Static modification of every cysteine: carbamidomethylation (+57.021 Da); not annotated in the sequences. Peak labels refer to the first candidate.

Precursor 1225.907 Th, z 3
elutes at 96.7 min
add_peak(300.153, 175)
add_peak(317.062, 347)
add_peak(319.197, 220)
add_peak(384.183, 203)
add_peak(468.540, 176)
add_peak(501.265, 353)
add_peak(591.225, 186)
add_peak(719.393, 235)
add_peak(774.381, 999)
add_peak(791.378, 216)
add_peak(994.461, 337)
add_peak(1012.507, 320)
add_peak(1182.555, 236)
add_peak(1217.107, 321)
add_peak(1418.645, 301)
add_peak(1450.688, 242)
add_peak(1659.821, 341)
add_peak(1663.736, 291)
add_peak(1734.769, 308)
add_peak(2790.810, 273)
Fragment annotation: 319.197 = y3 +TAK; 719.393 = y7; 1663.736 = y15; 1734.769 = y16 +A; 300.153 = b3 +ADI
Sequence: ADIASNLGCDELILLDEVAGTSYEDYESVDVTAK - 60%

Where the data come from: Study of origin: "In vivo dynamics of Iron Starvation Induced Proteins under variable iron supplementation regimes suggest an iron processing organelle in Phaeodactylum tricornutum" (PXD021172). Material from Phaeodactylum tricornutum was analysed. Digested with trypsin. Instrument: Q Exactive Plus.